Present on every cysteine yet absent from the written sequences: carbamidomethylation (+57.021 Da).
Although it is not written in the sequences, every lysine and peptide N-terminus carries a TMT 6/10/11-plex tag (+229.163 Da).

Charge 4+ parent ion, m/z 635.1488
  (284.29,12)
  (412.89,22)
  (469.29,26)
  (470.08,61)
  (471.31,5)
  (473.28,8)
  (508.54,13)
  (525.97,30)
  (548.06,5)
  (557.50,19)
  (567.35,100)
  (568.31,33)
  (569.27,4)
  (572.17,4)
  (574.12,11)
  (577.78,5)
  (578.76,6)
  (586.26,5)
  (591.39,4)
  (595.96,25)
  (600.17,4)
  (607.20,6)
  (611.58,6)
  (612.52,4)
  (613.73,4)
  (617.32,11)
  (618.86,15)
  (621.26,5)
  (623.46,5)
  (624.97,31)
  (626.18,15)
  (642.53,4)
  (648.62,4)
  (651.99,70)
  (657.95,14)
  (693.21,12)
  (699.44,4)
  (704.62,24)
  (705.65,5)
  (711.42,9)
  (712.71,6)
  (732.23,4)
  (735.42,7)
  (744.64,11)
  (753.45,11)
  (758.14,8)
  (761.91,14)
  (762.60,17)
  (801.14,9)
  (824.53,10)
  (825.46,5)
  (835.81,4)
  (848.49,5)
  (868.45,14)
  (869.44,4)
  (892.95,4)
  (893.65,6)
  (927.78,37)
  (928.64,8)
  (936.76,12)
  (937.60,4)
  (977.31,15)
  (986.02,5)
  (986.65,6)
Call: ALLALLLLKDFDSVPPVVR
Confidence: near certain, 99%
Modified residues: only the fixed ones
Mass error: -4.0 ppm
Share of listed intensity explained: 51%
Protein's organism: Rattus norvegicus
Cleavage: one end was not made by the enzyme
Peak annotations: y(4) 470.08, y(5) +P 567.35, y(5)++ 284.29, y(7) +SV 753.45, y(8) +D 868.45, y(9)++ +F 508.54, y(11)++ +KD 744.64, y(12)++ +L 801.14, b(5) 711.42, b(6) +L 824.53, b(6)++ 412.89, b(8)++ +LL 525.97, b(9)++ +K 704.62, b(10)++ +D 761.91, b(13)++ +FDS 936.76, b(13)-H2O++ 927.78, b(14)-H2O++ 977.31, y(5) isotope 568.31, b(6) isotope 825.46, y(8) isotope 869.44

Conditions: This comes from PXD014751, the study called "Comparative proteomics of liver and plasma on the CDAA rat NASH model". Source species: Rattus norvegicus. Conditions of this sample: strain: Han Wistar (RjHan:WI); time: 12 weeks on diet; diet: CDAA and CSAA animals mixed in one TMT plex. Enzyme: trypsin. Data were collected with CID fragmentation on Orbitrap Fusion Lumos. Fragment masses are of low resolution, good to about 0.5 m/z.